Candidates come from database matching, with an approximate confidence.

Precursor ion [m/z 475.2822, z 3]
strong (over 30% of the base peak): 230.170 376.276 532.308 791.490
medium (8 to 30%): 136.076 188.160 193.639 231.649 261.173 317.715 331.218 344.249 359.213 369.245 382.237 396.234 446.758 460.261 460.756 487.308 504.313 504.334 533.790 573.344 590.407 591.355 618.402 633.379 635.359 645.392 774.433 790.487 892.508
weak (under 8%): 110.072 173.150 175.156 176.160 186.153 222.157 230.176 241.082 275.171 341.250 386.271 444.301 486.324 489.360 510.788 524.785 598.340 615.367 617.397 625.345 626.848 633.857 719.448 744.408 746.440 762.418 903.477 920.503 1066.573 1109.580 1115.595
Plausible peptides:
1. (tmt)-RYLEEQK(tmt) 0.99
PTMs: a TMT 6/10/11-plex tag on the N-terminus and a TMT 6/10/11-plex tag on K7
Formula: C58[13C]8H108N14[15N]2O18
Theoretical neutral mass: 1422.8237 Da
Error: +0.8 ppm
Share of listed intensity explained: 49%
Cleavages seen: 6 of 6
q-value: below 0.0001
Taxon: Homo sapiens
Neutral mass: 1422.825 Da
Order not shown by the fragments: none
Identified fragments:
ion	m/z
imm(Y)	136.08
b1^2	193.64
cleaved tag	230.17
b2^2	275.17
y1	376.28
b1	386.27
b4^2	396.23
b5^2	460.76
y2-18	486.32
y2-17	487.31
y2	504.33
b6^2	524.79
b2-17	532.31
y3-18	615.37
y3	633.38
b3-17	645.39
y4-18	744.41
y4	762.42
b4-17	774.43
a5	892.51
b5-17	903.48
b5	920.50

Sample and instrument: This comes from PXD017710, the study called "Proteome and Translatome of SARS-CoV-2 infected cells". Biological source: Homo sapiens. Conditions of this sample: run type: fraction series; material: cells; fraction: 3. The digesting enzyme was trypsin. Fragmentation was carried out by HCD, with Q Exactive HF as the instrument.